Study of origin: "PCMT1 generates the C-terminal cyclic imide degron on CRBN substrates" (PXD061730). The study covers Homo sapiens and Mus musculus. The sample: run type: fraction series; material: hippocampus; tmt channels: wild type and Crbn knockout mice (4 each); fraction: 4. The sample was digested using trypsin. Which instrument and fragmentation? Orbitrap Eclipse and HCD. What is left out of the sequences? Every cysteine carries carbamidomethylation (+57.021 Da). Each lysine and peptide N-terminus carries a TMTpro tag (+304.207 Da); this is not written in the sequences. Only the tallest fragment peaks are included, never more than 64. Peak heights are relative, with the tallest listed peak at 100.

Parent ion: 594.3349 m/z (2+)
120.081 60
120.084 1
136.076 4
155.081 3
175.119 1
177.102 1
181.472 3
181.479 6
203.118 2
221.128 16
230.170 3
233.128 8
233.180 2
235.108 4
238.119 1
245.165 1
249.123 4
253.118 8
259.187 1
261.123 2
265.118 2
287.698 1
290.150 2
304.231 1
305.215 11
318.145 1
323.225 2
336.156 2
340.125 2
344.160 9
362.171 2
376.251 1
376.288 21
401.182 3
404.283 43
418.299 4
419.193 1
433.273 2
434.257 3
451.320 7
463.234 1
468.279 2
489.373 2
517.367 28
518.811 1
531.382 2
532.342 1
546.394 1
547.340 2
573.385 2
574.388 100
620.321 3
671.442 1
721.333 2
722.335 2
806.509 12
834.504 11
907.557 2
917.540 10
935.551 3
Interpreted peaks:
* 253.118 = y2 +FS
* 404.283 = b1 +V
* 517.367 = b2 +L
* 574.388 = b3 +G
* 671.442 = b4 +P
* 834.504 = b5 +Y
* 935.551 = b6 +T
* 235.108 = y2-18
* 336.156 = y3-18
* 917.540 = b6-18
* 376.288 = a1
* 489.373 = a2
* 546.394 = a3
* 806.509 = a5
* 907.557 = a6
* 155.081 = GP internal
* 221.128 = TF-28 internal
* 233.128 = PY-28 internal
* 249.123 = TF internal
* 261.123 = PY internal
* 265.118 = YT internal
* 318.145 = GPY internal
* 344.160 = PYT-18 internal
* 362.171 = PYT internal
* 419.193 = GPYT internal
* 120.081 = imm F
* 136.076 = imm Y
* 305.215 = cleaved tag
Putative IDs:
1. VLGPYTFS: 0.98
Modified residues: only the fixed ones; Molecular formula: C51[13C]7H87N9[15N]2O15; Share of listed intensity explained: 84%; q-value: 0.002; Cleavage: one end was not made by the enzyme; Residues the ladder does not order: F7-S8